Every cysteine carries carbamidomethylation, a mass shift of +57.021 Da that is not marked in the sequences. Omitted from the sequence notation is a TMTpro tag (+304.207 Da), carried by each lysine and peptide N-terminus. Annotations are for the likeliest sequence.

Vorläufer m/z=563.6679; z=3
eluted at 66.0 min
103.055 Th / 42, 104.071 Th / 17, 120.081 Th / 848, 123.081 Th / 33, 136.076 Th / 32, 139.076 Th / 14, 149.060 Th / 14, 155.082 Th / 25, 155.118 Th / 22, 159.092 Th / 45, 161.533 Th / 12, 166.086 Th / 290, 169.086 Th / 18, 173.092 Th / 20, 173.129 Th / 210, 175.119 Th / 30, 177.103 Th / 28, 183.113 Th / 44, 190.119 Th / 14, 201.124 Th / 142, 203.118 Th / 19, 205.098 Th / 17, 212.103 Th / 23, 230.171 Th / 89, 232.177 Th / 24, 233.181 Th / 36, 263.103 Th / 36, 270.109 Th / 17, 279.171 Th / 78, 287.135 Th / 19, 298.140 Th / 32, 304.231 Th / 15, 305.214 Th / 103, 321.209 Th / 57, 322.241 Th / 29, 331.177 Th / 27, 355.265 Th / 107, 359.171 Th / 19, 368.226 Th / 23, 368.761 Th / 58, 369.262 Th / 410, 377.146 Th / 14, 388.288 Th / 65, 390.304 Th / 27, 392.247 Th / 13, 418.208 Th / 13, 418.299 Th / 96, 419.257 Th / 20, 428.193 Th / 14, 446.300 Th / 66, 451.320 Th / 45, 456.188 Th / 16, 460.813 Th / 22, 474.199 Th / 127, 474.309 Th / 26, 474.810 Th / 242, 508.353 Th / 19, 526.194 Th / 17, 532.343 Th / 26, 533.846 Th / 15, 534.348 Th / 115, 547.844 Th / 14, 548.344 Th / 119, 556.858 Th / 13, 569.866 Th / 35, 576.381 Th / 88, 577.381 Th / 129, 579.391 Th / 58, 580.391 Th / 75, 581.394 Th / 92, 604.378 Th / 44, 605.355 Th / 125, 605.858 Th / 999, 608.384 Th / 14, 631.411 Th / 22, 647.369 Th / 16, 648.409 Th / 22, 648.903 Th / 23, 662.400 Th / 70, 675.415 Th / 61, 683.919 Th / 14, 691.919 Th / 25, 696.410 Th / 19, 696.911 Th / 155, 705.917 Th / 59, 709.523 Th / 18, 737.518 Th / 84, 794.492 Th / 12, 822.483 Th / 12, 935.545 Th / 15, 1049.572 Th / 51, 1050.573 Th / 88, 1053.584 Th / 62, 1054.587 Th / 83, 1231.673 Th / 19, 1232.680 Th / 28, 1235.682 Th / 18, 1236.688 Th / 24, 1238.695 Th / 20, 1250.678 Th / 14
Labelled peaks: 166.09: y(1) +F; 279.17: y(2) +L; 737.52: b(1) +K; 369.26: b(1)++; 446.30: b(3)++ +PG; 474.81: b(4)++ +G; 548.34: b(5)++ +F; 605.86: b(6)++ +D; 662.40: b(7)++ +I; 705.92: b(8)++ +S; 696.91: b(8)-H2O++; 709.52: a(1); 155.08: int(PG); 173.13: int(IS-CO); 177.10: int(GF-CO); 183.11: int(IS-H2O); 201.12: int(IS); 205.10: int(GF); 212.10: int(PGG); 263.10: int(FD); 359.17: int(PGGF); 377.15: int(GGFD); 474.20: int(PGGFD); 120.08: immonium F; 305.21: intact tag
Peptide matches:
  KPGGFDISLF [99%]
Molecular formula: C68[13C]14H127N13[15N]4O20
Calculated mass: 1687.9794 Da
Error: +1.4 ppm
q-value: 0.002
Measured neutral mass: 1687.982 Da
Order taken from the database: P2-G3

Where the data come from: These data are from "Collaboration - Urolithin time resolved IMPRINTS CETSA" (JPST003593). Taxon: Homo sapiens. The sample: strain: HEK293; material: cells; fraction: 18. Peptides were generated by digestion with trypsin. Spectra were recorded on Q Exactive using HCD fragmentation.